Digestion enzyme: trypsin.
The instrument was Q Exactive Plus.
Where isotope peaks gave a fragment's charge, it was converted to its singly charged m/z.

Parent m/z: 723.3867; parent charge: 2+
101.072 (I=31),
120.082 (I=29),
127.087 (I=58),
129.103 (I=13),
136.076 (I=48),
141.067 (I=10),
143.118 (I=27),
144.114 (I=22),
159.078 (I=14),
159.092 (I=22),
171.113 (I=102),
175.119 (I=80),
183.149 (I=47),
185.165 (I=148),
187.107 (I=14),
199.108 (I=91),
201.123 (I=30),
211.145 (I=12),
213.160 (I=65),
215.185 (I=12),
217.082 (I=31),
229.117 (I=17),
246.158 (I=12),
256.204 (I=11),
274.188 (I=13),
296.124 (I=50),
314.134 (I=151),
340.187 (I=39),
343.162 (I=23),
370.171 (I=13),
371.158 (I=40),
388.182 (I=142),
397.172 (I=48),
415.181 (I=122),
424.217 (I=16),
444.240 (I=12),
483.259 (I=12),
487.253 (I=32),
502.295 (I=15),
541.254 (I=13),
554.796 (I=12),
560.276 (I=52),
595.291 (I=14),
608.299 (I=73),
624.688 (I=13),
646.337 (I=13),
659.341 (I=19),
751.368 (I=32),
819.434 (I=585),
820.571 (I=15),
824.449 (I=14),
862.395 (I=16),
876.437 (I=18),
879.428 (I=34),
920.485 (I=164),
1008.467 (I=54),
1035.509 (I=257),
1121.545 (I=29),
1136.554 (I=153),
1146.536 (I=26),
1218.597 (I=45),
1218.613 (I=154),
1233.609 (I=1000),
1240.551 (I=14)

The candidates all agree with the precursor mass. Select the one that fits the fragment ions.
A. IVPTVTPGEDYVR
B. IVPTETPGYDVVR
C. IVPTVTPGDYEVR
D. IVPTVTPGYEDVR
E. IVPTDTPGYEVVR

E, IVPTDTPGYEVVR.

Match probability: 99%
Fragment ions: 175.119 [y1], 274.188 [y2], 502.295 [y4], 819.434 [y7], 920.485 [y8], 1035.509 [y9], 1136.554 [y10], 1233.609 [y11], 213.160 [b2], 560.276 [y10-NH3^2], 608.299 [y11-H2O^2], 185.165 [a2], 171.113 [PT-CO internal], 199.108 [PT internal], 201.123 [EV-CO internal], 217.082 [TD internal], 229.117 [EV internal], 296.124 [PTD-H2O internal], 314.134 [PTD internal], 371.158 [DTPG internal], 415.181 [PTDT internal], 136.076 [immonium Y]